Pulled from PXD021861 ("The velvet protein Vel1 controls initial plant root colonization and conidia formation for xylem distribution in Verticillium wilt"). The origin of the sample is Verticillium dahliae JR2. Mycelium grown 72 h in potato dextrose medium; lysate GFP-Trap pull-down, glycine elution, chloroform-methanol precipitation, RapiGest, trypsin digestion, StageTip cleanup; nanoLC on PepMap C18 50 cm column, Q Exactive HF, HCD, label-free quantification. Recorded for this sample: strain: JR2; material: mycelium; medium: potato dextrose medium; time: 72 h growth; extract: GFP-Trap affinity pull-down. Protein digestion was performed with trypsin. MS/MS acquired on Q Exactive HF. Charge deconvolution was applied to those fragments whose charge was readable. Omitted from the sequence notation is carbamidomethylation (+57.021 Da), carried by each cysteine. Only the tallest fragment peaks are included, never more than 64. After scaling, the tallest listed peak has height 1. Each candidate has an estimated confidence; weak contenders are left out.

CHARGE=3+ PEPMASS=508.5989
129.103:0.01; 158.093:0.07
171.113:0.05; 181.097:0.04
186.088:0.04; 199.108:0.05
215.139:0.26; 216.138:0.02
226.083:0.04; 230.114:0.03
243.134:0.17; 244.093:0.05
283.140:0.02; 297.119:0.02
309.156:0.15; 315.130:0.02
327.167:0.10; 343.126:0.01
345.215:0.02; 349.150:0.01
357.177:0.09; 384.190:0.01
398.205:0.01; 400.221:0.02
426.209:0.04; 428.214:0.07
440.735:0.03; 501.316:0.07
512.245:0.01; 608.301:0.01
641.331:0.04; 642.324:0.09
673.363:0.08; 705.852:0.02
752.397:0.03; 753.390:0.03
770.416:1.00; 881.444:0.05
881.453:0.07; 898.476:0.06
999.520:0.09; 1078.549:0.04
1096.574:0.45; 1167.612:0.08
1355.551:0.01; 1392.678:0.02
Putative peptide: IENAPTQPGDRPTK
Estimated probability: 99%
Competing matches: -
Mods: none
Backbone bonds with an ion: 10 of 13
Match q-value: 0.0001
Peak annotations:
- y1-H2O, 129.103
- int. NA-CO, 158.093
- int. PT-CO, 171.113
- int. PT-H2O, 181.097
- int. NA, 186.088
- int. PT, 199.108
- a2, 215.139
- int. EN-H2O, 226.083
- int. TQ, 230.114
- b2, 243.134
- int. EN, 244.093
- int. NAP, 283.140
- int. ENA-H2O, 297.119
- int. PTQ-H2O, 309.156
- int. ENA, 315.130
- int. PTQ, 327.167
- y3, 345.215
- b3, 357.177
- int. NAPT, 384.190
- int. APTQ, 398.205
- a4, 400.221
- int. PGDR, 426.209
- b4, 428.214
- y8-H2O++, 440.735
- y4, 501.316
- b6-H2O, 608.301
- y12++, 641.331
- y6, 673.363
- y13++, 705.852
- y7-NH3, 753.390
- y7, 770.416
- y8-NH3, 881.444
- y8, 898.476
- y9, 999.520
- y10, 1096.574
- y11, 1167.612
- y13-H2O, 1392.678